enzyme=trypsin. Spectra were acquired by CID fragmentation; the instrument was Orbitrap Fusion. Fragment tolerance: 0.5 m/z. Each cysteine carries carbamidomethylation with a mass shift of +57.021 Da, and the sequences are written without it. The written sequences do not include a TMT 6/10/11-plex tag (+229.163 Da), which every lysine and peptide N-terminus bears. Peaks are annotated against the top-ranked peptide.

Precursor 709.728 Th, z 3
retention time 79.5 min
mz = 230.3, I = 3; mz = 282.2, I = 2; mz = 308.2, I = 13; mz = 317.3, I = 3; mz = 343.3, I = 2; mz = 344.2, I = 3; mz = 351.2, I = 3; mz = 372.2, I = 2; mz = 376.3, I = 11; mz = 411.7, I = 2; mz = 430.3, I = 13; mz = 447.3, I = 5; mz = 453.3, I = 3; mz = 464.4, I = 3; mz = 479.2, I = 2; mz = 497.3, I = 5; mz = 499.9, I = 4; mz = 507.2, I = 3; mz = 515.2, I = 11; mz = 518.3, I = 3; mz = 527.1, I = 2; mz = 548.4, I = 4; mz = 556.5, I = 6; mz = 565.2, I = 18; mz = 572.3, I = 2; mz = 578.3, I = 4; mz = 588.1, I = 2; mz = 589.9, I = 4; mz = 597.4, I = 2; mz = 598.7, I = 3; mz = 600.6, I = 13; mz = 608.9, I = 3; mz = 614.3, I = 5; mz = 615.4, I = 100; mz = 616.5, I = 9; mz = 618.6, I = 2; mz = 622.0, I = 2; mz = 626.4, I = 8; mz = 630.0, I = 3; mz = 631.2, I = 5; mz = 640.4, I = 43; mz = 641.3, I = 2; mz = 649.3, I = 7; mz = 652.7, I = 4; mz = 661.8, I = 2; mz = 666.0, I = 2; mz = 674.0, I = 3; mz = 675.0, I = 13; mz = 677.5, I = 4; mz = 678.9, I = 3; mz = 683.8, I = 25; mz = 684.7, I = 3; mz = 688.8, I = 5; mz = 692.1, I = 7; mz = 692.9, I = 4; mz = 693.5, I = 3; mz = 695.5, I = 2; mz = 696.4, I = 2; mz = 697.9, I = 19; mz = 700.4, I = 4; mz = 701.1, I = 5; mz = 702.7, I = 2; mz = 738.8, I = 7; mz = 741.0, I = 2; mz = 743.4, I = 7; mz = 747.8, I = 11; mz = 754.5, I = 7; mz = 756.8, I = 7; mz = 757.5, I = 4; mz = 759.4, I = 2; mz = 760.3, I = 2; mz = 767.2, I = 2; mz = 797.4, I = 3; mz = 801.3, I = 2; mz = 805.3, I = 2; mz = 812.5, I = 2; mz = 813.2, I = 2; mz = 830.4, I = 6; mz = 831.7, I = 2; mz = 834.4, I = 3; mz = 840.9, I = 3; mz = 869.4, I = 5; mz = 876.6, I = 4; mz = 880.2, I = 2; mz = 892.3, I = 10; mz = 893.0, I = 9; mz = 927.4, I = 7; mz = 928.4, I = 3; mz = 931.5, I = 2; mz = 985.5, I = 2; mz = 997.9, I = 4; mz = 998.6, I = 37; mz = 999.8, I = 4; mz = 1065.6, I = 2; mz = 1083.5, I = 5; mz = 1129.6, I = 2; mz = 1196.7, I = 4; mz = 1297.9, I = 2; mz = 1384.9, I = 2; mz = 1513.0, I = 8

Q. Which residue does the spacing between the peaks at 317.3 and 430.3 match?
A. The match is leucine or isoleucine (L/I): gap 113.0, residue mass 113.1.

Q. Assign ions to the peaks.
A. 376.3 (y1 +K) | 447.3 (y2 +A) | 518.3 (y3 +A) | 615.4 (y4 +P) | 308.2 (y4++) | 743.4 (y5 +Q) | 830.4 (y6 +S) | 1129.6 (y9 +PTT) | 565.2 (y9++) | 630.0 (y10++ +E) | 317.3 (b1 +S) | 430.3 (b2 +I) | 626.4 (b4 +PV) | 754.5 (b5 +Q) | 869.4 (b6 +D) | 998.6 (b7 +E) | 548.4 (b8++ +P) | 1196.7 (b9 +T) | 649.3 (b10++ +T) | 876.6 (b15++) | 640.4 (b10-H2O++) | 683.8 (b11-H2O++) | 747.8 (b12-H2O++) | 616.5 (y4 isotope)

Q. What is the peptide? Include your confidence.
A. SIPVQDEPTTSQPAAK
Match probability: 99%